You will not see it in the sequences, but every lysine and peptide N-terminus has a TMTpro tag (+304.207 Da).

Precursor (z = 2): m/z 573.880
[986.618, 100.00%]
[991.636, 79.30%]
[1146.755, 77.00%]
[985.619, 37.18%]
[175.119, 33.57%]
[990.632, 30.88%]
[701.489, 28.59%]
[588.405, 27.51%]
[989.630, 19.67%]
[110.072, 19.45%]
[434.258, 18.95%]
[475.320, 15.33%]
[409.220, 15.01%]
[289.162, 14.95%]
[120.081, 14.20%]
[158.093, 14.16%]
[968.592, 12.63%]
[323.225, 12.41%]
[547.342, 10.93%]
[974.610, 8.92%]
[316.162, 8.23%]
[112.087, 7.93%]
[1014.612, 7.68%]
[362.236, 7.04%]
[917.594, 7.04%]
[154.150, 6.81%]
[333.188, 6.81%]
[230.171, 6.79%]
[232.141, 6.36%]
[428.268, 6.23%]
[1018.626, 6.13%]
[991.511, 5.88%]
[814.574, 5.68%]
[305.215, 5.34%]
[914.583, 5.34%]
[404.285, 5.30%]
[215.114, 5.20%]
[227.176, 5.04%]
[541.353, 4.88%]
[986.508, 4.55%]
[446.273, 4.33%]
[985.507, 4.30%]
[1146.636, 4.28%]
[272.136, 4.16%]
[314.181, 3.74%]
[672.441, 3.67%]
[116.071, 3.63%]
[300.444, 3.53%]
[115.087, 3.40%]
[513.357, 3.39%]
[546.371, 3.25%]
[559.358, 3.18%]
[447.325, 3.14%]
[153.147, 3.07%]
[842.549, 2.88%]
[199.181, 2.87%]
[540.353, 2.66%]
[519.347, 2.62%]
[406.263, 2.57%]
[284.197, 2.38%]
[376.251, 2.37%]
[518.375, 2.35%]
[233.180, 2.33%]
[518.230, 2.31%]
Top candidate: GILLITGR 99%
Modifications: only the fixed ones
Molecular formula: C46[13C]7H96N12[15N]2O13
Explained intensity: 33%
Cleavages seen: 7 of 7
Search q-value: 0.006
Order not fixed by the main ion series: none
Annotation: {"1146.755": "p", "175.119": "y1", "701.489": "b4", "588.405": "b3", "475.320": "b2", "158.093": "y1-17", "316.162": "y3-17", "112.087": "imm. R-17", "362.236": "b1", "333.188": "y3", "232.141": "y2", "814.574": "b5", "305.215": "tag ion", "215.114": "y2-17", "446.273": "y4", "672.441": "y6", "559.358": "y5", "447.325": "a2"}

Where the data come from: The biological source of the sample is Homo sapiens. Protein digestion was performed with trypsin. Run on Q Exactive HF-X. Processing: isotope clusters collapsed and converted to charge 1; other peaks left as measured.